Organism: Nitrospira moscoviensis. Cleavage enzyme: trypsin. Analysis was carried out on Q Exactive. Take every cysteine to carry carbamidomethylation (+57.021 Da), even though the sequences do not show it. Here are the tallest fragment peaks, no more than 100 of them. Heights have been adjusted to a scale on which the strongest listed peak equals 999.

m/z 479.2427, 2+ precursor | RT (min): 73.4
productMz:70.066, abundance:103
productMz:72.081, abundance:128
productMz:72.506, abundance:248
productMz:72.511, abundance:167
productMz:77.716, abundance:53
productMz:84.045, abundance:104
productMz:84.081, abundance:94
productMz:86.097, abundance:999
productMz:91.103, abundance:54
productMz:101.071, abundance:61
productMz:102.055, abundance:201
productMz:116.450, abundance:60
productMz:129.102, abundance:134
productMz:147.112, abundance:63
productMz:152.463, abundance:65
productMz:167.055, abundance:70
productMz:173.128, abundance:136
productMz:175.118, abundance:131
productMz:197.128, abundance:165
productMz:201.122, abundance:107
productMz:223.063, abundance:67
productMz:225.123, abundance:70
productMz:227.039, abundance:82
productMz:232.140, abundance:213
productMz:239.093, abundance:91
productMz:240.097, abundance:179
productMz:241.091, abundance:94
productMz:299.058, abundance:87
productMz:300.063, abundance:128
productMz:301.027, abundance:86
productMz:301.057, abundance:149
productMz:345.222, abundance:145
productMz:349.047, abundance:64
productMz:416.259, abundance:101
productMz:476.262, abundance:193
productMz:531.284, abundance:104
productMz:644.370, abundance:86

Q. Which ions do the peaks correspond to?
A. 175.118 (y1+ +R) | 232.140 (y2+ +G) | 345.222 (y3+ +L) | 476.262 (y4+ +M) | 225.123 (b2+ +[Gln->pyro-Glu]-QL) | 84.045 (a1+) | 197.128 (a2+) | 86.097 (L/I immonium) | 101.071 (Q immonium) | 102.055 (E immonium)

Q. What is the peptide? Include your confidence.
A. [Gln->pyro-Glu]-QLEQMLGR
Match confidence: 99%

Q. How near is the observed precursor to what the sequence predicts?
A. That is an error of -4.3 ppm, since the calculated m/z is 479.2448.